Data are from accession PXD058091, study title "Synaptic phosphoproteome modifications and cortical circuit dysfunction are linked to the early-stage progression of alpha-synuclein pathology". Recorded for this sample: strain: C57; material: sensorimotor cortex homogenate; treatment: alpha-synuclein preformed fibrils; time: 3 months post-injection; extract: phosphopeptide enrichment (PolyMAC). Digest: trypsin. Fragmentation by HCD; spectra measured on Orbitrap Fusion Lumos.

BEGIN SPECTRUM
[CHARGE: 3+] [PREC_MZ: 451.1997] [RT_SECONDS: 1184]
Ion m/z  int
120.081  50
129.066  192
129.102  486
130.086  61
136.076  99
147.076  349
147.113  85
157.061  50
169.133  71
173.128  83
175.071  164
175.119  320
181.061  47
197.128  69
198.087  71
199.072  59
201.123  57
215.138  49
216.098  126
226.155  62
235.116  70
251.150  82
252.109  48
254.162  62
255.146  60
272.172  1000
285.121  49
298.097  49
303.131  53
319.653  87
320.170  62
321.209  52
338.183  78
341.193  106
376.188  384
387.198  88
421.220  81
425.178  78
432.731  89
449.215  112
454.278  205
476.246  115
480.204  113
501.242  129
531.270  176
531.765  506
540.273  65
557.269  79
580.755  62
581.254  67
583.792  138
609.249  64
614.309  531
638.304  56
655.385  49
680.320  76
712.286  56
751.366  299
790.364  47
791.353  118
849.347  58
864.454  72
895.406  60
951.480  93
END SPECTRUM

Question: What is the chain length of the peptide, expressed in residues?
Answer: Peptide length = 11 residues.

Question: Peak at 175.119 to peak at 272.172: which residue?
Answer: The two peaks differ by 97.053; this matches proline (P), residue mass 97.053.

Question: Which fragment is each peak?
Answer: {"a(2)": 147.076, "b(2)-H2O": 157.061, "internal SL-CO": 173.128, "b(2)": 175.071, "y(1)": 175.119, "internal SQ-H2O": 198.087, "internal SL": 201.123, "internal SQ": 216.098, "internal LH": 251.150, "y(2)-H2O": 254.162, "y(2)-NH3": 255.146, "y(2)": 272.172, "b(3)-H2O": 285.121, "internal HC(cam)": 298.097, "b(3)": 303.131, "internal SLH-H2O": 320.170, "internal SLH": 338.183, "y(3)-H3PO4": 341.193, "y(6)-H3PO4^2": 376.188, "y(6)^2": 425.178, "y(7)-H3PO4^2": 432.731, "y(4)-H3PO4": 454.278, "y(8)-H3PO4^2": 476.246, "y(9)-H3PO4^2": 540.273, "y(9)-NH3^2": 580.755, "y(9)-NH3^2 M+1": 581.254, "y(10)-H3PO4^2": 583.792, "y(5)-H3PO4": 614.309, "y(5)": 712.286, "y(6)-H3PO4": 751.366, "y(6)": 849.347, "y(7)-H3PO4": 864.454, "b(8)-H2O": 895.406, "y(8)-H3PO4": 951.480}

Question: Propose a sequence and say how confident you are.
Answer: SSQSLHC(cam)LS(ph)PR [99%]

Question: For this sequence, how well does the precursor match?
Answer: The m/z calculates to 451.1990, so the error is +1.6 ppm.

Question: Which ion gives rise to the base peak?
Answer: m/z 272.172 is identified as y(2), representing the last 2 residues (PR), charge 1+.